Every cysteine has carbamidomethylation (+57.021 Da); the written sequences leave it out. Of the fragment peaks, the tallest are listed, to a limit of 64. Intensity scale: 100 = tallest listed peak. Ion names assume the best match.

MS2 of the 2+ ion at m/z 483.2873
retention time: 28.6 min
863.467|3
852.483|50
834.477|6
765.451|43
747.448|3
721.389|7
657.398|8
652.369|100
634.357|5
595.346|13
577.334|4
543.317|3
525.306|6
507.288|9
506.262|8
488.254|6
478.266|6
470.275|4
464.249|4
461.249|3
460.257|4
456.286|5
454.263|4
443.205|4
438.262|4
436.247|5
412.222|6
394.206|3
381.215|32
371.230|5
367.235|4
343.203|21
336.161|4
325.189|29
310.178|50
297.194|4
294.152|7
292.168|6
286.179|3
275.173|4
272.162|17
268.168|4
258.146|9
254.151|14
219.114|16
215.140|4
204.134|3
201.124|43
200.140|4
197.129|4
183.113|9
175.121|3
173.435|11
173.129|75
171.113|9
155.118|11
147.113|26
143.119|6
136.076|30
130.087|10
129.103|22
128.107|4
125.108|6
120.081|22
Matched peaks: 147.113 is y1, 310.178 is y2, 381.215 is y3, 595.346 is y5, 652.369 is y6, 765.451 is y7, 852.483 is y8, 201.124 is b2, 371.230 is b4, 129.103 is y1-H2O, 130.087 is y1-NH3, 292.168 is y2-H2O, 464.249 is y4-H2O, 577.334 is y5-H2O, 634.357 is y6-H2O, 747.448 is y7-H2O, 834.477 is y8-H2O, 183.113 is b2-H2O, 173.129 is a2, 143.119 is int(IG-CO), 171.113 is int(IG), 197.129 is int(LT-H2O), 215.140 is int(LT), 254.151 is int(GLT-H2O), 258.146 is int(SIG), 268.168 is int(LTA-H2O), 272.162 is int(GLT), 286.179 is int(LTA), 136.076 is imm Y
Candidate: LSIGLTAYK [0.50] / ISIGLTAYK [0.50]
The sequence fits with Ile and with Leu.

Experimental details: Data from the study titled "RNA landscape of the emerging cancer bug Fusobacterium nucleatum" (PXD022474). Sample: Fusobacterium nucleatum subsp. nucleatum ATCC 23726. Experimental condition: strain: ATCC 23726. Proteolysis: trypsin. Data were collected with HCD fragmentation on Orbitrap Fusion.